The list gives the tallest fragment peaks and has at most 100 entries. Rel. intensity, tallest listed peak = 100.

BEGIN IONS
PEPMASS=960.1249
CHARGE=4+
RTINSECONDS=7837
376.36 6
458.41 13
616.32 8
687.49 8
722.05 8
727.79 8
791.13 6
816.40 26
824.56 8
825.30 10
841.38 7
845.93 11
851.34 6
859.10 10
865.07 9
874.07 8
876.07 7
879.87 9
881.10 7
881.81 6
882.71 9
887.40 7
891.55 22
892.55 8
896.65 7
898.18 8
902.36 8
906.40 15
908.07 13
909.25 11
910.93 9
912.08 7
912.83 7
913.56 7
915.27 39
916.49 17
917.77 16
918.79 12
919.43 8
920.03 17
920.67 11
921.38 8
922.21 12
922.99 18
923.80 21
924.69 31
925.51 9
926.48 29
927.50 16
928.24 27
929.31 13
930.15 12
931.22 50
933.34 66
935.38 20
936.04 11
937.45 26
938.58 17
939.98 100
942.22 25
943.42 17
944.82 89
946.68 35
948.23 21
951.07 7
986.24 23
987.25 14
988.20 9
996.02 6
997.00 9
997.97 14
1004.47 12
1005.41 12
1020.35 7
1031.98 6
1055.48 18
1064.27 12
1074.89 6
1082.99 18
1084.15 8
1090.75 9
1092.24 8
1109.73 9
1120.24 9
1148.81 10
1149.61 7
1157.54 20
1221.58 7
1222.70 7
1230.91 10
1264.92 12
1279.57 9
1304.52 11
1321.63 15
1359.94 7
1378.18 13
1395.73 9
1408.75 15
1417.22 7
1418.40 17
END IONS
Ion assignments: 915.27 = b_13^2, 1157.54 = y_19^2, 922.99 = y_7, 1082.99 = y_8, 1055.48 = y_17^2, 1408.75 = y_23^2, 1378.18 = b_9-NH3 or b_21^2, 1264.92 = b_19^2, 1279.57 = y_21^2, 1120.24 = b_7, 1092.24 = a_7, 1084.15 = y_8 isotope
First choice: [+229.1629]-C[+57.0215]VENEC[+57.0215]VC[+57.0215]DEGFTGEDC[+57.0215]SELIC[+57.0215]PNDC[+57.0215]FDR + a sodium ion in place of a proton (+21.982 Da) (site open) [40%] / none of these [60%]
Measured neutral mass: 3836.470 Da

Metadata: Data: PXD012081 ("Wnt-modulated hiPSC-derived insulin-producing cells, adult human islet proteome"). The sample originates from Homo sapiens. Sample details: run type: fraction series; material: hiPSC-derived pancreatic endocrine cells and adult pancreatic islets (mixed in TMT pool); extract: basic pH reversed-phase peptide fraction. Proteolytic enzyme: trypsin. Acquisition: CID on Orbitrap Fusion. Fragment m/z values are accurate only to about 0.5.